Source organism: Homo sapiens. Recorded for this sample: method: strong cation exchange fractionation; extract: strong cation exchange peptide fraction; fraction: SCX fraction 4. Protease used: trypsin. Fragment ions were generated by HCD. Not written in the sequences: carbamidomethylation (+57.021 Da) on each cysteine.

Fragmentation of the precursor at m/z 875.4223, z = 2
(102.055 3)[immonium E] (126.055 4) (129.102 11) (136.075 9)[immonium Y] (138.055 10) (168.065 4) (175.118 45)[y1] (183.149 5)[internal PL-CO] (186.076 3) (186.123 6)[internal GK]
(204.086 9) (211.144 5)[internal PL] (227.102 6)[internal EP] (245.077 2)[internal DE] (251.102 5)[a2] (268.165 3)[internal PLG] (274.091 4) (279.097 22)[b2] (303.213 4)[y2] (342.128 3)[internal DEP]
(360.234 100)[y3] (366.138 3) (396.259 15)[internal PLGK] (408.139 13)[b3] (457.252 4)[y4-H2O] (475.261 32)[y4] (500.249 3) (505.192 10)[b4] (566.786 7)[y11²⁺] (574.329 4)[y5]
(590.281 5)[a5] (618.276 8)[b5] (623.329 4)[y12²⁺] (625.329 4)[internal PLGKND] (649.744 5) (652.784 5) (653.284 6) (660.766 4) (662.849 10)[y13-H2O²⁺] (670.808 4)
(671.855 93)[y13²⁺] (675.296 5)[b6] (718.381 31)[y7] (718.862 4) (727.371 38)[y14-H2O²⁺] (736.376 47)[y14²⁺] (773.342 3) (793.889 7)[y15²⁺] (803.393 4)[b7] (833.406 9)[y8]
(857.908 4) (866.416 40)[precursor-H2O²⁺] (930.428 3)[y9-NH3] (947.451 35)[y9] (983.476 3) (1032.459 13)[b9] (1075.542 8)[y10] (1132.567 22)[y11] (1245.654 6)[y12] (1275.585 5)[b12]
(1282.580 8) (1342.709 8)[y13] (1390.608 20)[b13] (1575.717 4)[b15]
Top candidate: YDEPLGKNDGSVN[+0.9840]GKR - 0.99
Modifications: deamidation on N13
Elemental formula: C73H116N22O28
Error: -1.7 ppm
Protein's organism: Homo sapiens
Observed mass: 1748.830 Da
Residues whose order the peaks leave open: G10-S11